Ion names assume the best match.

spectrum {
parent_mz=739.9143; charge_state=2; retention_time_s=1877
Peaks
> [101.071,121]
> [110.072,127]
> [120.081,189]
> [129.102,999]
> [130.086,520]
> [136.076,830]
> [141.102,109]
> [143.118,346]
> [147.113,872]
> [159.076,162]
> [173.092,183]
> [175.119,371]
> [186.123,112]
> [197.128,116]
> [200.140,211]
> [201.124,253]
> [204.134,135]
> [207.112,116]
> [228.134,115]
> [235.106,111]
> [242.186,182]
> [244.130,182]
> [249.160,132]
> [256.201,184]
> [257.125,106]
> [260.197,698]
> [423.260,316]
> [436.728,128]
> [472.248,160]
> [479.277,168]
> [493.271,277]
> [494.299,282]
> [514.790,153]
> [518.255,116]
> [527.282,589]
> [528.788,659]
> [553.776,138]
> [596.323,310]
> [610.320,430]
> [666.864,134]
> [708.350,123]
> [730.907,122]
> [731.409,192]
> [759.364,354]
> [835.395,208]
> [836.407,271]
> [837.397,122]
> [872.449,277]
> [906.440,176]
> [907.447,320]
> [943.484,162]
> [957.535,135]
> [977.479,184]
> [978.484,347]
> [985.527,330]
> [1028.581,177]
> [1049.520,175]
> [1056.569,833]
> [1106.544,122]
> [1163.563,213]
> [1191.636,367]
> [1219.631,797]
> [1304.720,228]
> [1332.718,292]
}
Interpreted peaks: 129.10: y1-H2O; 147.11: y1; 1056.57: b9; 136.08: imm. Y; 1219.63: b10; 260.20: y2; 528.79: b9(2+); 130.09: y1-NH3; 610.32: b10(2+); 1191.64: a10; 759.36: b6; 985.53: b8; 423.26: y3; 1332.72: b11; 494.30: y4; 493.27: b8(2+); 872.45: b7; 1304.72: a11; 731.41: precursor-H2O(2+)+i; 242.19: y2-H2O; 1028.58: a9; 957.54: a8; 666.86: b11(2+); 436.73: b7(2+); 730.91: precursor-H2O(2+); 207.11: int AY-CO; 235.11: int AY
First choice: KTEREDLIAYLK
Assignment confidence: 99%
PTMs: none
Elemental formula: C66H111N17O21
Bond coverage: 6 of 11
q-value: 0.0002
Observed mass: 1477.814 Da

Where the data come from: Organism(s): Equus caballus. Sample details: material: embryo (conceptus). Enzyme: trypsin. Acquired on Q Exactive HF with HCD.